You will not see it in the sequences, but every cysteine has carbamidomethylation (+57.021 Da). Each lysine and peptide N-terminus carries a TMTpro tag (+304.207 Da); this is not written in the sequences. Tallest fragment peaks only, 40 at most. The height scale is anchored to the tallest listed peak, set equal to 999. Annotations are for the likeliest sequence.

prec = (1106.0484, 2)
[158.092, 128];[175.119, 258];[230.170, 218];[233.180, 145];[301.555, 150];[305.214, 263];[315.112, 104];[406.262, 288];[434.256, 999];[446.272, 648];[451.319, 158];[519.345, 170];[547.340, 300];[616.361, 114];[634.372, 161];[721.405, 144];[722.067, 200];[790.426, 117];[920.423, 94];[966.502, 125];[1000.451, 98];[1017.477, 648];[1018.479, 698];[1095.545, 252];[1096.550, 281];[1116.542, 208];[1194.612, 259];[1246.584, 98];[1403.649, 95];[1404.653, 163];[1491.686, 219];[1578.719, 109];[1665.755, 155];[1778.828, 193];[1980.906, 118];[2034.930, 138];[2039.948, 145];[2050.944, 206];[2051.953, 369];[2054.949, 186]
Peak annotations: y1-NH3 at 158.092, y1 at 175.119, whole tag at 305.214, int(PGC) at 315.112, a1 at 406.262, b1 at 434.256, y4 at 446.272, a2 at 519.345, b2 at 547.340, b3-H2O at 616.361, b3 at 634.372, b4 at 721.405, b5-H2O at 790.426, y8 at 920.423, b7 at 966.502, y9-NH3 at 1000.451, y9 at 1017.477, y9 M+1 at 1018.479, b8 at 1095.545, b8 M+1 at 1096.550, y10 at 1116.542, b9 at 1194.612, y13 at 1403.649
What it could be:
1. ELSSSGTEVPGCQEGLTR | confident, 99%
PTMs: only the fixed ones
Molecular formula: C84[13C]7H152N24[15N]2O35S
Error: +0.6 ppm
Explained intensity: 68%
Backbone bonds with an ion: 11 of 17
Protein match: E3 ubiquitin-protein ligase BRE1B (Rnf40, Q8CJB9)
Organism: Rattus norvegicus

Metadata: The sample was prepared from Rattus norvegicus. Experimental condition: material: whole brain. The proteins were cleaved with trypsin. These are HCD spectra acquired on Orbitrap Fusion.